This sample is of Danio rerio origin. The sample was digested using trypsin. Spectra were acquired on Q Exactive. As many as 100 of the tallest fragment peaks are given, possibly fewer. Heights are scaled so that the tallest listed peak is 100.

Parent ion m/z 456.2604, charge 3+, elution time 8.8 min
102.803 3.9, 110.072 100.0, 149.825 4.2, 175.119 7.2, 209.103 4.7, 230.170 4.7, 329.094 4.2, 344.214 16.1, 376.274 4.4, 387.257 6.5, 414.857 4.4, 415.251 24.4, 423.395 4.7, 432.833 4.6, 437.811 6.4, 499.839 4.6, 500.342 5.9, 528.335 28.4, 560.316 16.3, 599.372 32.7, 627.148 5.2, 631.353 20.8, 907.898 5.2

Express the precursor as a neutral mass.
Applying (m/z − 1.00728) × 3 yields 1365.759 Da.

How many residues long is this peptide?
Peptide length = 11 residues.

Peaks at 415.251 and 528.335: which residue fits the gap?
Measured gap 113.084 versus residue mass 113.084: a match to leucine or isoleucine (L/I).

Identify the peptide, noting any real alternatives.
(+229.16)-NALAHAVQSAR
Conf.: confident

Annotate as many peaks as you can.
immonium H at 110.072; y1 at 175.119; int(AH) at 209.103; intact tag at 230.170; b1 at 344.214; a2 at 387.257; b2 at 415.251; a3 at 500.342; b3 at 528.335; y5 at 560.316; b4 at 599.372; y6 at 631.353